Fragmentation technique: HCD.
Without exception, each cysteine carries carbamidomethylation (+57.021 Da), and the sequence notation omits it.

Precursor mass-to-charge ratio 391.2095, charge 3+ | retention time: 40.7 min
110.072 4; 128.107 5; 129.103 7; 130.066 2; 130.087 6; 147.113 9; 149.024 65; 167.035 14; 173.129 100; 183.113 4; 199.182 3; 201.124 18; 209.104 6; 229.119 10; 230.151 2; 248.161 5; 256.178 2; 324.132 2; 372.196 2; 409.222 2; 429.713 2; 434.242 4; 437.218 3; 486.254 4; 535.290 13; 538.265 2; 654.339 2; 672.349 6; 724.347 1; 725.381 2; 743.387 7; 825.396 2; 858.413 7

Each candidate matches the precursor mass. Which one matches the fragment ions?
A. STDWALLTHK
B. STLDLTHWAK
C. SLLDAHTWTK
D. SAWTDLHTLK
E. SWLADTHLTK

C: SLLDAHTWTK.

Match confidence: 0.99
Peak assignments: 173.129 [a(2)], 201.124 [b(2)], 535.290 [y(4)], 229.119 [int(LD)], 147.113 [y(1)], 129.103 [y(1)-H2O], 858.413 [y(7)], 743.387 [y(6)], 130.087 [y(1)-NH3], 209.104 [int(AH)], 672.349 [y(5)], 248.161 [y(2)], 110.072 [immonium H], 183.113 [b(2)-H2O], 486.254 [y(8)²⁺], 434.242 [y(3)], 437.218 [int(LDAH)], 372.196 [y(6)²⁺], 230.151 [y(2)-H2O], 429.713 [y(7)²⁺], 654.339 [y(5)-H2O], 324.132 [int(DAH)], 725.381 [y(6)-H2O]